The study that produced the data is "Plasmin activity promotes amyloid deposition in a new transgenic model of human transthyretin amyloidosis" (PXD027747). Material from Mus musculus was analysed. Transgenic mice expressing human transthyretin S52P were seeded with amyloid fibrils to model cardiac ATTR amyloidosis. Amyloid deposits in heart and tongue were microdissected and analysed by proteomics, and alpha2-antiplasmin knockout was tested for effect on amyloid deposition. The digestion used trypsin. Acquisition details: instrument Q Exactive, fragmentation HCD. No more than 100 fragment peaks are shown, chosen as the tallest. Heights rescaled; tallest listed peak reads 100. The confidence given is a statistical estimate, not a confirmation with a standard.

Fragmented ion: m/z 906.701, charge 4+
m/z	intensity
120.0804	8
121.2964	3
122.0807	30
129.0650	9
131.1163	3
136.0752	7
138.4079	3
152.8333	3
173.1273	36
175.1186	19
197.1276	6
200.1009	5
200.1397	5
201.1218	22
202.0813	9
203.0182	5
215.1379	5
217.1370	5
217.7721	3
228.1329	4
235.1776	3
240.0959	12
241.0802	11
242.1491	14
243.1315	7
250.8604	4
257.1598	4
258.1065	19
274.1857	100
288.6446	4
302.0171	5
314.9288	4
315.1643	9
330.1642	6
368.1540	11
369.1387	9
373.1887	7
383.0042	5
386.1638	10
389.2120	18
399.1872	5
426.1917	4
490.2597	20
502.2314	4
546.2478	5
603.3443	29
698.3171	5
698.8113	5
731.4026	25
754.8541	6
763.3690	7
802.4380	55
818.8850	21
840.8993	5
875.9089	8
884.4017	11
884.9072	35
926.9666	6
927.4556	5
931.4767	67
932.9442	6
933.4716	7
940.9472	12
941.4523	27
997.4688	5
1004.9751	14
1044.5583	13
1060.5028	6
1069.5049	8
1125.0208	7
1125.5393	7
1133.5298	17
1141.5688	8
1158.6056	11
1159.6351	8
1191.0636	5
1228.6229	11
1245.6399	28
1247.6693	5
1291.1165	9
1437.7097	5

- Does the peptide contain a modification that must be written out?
  No reportable modification.

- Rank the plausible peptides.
  SLEDTKNRYCGQLQMIQEQISNLEAQITDVR (0.99)

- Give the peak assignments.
  * 136.0752 = imm. Y
* 173.1273 = a2
* 175.1186 = y1
* 197.1276 = internal IT-H2O
* 200.1009 = internal AQ
* 200.1397 = internal NL-CO
* 201.1218 = b2
* 202.0813 = internal SN
* 215.1379 = internal IT
* 228.1329 = internal NL
* 240.0959 = internal QE-H2O
* 242.1491 = internal QL
* 243.1315 = internal LE
* 257.1598 = y2-NH3
* 258.1065 = internal QE
* 274.1857 = y2
* 315.1643 = internal ISN
* 330.1642 = b3
* 368.1540 = internal QEQ-H2O
* 373.1887 = internal LQM
* 386.1638 = internal QEQ
* 389.2120 = y3
* 490.2597 = y4
* 502.2314 = internal MIQE
* 603.3443 = y5
* 698.3171 = b12^2+
* 731.4026 = y6
* 754.8541 = b13^2+
* 802.4380 = y7
* 818.8850 = b14^2+
* 884.4017 = b15^2+
* 927.4556 = b8-NH3
* 931.4767 = y8
* 940.9472 = b16^2+
* 941.4523 = b24^3+
* 1004.9751 = b17^2+
* 1044.5583 = y9
* 1060.5028 = b18-H2O^2+
* 1069.5049 = b18^2+
* 1125.0208 = b19-NH3^2+
* 1133.5298 = b19^2+
* 1141.5688 = y10-NH3
* 1158.6056 = y10
* 1228.6229 = y11-NH3
* 1245.6399 = y11

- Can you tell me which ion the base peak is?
  Peak at m/z 274.1857, assigned y2: the last 2 residues (VR), charge 1+.